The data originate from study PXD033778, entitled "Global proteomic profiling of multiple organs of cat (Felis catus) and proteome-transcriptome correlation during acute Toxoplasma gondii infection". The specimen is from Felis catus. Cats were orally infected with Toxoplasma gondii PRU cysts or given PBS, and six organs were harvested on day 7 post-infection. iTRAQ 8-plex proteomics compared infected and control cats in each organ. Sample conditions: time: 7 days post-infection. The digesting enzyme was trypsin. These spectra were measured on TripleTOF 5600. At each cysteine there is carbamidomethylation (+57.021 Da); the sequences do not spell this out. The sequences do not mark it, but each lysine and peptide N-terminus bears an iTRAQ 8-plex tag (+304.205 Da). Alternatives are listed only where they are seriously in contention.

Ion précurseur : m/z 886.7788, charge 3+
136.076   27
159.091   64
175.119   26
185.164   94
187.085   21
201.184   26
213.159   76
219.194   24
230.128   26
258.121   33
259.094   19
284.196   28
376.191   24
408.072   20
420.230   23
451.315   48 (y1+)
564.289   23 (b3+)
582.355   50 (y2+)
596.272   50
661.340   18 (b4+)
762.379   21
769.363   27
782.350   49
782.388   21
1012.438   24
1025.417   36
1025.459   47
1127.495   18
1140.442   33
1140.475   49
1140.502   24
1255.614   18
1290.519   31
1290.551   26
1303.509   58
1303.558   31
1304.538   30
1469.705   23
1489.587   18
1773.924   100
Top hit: DSGPPPSTVSEAEFEEIMK (weak, 60%)